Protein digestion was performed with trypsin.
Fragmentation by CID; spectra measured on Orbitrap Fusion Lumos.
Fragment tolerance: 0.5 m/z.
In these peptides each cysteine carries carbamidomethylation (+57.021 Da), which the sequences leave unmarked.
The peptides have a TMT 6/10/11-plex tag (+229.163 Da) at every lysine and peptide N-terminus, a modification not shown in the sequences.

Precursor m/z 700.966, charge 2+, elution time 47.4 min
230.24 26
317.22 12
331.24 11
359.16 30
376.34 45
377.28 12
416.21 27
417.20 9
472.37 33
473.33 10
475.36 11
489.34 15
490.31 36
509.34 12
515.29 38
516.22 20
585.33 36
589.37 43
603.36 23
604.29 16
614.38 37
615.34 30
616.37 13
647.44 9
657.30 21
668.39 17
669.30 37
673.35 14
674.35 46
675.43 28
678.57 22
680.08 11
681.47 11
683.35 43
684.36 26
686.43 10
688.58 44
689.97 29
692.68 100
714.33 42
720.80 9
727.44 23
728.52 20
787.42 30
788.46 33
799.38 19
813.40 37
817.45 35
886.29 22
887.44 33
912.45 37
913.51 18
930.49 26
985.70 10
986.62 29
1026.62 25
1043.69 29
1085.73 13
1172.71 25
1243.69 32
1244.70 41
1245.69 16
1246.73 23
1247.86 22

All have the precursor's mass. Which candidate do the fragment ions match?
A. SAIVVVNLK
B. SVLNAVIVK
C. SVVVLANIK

SVVVLANIK, option C. Ion matches (b and y): 5 for A, 7 for B and 13 for C.

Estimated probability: 0.99
Peak labels: 376.34 y1, 489.34 y2, 603.36 y3, 674.35 y4, 787.42 y5, 985.70 y7, 317.22 b1, 416.21 b2, 515.29 b3, 614.38 b4, 727.44 b5, 912.45 b7, 359.16 y1-NH3, 585.33 y3-H2O, 377.28 y1 isotope, 417.20 b2 isotope, 913.51 b7 isotope